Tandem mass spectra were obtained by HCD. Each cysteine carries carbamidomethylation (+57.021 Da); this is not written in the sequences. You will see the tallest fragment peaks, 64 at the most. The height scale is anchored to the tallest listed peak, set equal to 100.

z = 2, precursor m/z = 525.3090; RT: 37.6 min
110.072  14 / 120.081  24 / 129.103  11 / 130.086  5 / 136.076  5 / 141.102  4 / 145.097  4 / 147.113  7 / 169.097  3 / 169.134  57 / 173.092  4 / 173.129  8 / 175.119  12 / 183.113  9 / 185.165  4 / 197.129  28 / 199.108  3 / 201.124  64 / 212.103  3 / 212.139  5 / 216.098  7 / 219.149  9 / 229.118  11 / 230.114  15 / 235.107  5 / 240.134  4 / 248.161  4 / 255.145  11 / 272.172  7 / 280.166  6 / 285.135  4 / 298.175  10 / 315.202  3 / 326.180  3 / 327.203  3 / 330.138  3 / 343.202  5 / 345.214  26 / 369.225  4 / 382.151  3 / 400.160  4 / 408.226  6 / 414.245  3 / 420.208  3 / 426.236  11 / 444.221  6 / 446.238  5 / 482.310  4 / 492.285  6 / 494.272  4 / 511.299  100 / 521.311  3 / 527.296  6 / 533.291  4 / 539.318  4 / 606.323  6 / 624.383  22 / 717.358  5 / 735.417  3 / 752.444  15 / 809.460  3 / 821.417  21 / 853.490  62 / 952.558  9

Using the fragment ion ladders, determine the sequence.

The neutral mass is 1048.603 Da for the 2+ precursor at m/z 525.3090.

Reading the y ions from the C-terminus, with water plus a proton (19.018) as the start:
y1 175.119: +156.101 = R
y2 272.172: +97.053 = P
y4 414.245: +142.073 = a mass that would fit A + A
y5 511.299: +97.054 = P
y6 624.383: +113.084 = L/I
y7 752.444: +128.061 = Q
y8 853.490: +101.046 = T
y9 952.558: +99.068 = V
Taking the last y ion from MH+ leaves 97.05 = P

Reading the b ions from the N-terminus, with a proton (1.007) as the start:
b2 197.129: +196.122 = perhaps P + V (order unknown)
b3 298.175: +101.046 = T
b4 426.236: +128.061 = Q
b5 539.318: +113.082 = L/I

From these steps alone: PVTQLP[gap 142.073]PR. L is written for L/I.

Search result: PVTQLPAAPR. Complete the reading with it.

AA accounts for the 142.073 gap (calc. 142.074).
The peptide's calculated mass is 1048.603 Da.

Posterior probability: 99%
Assigned peaks:
mz,ion
141.10,int. PA-CO
169.10,int. PA
169.13,a2
173.13,int. VT-CO
175.12,y1
183.11,int. VT-H2O
197.13,b2
201.12,int. VT
212.10,int. TQ-H2O
230.11,int. TQ
240.13,int. PAA
255.15,y2-NH3
272.17,y2
280.17,b3-H2O
298.18,b3
326.18,y3-NH3
408.23,b4-H2O
414.25,y4
426.24,b4
494.27,y5-NH3
511.30,y5
521.31,b5-H2O
539.32,b5
624.38,y6
735.42,y7-NH3
752.44,y7
853.49,y8
952.56,y9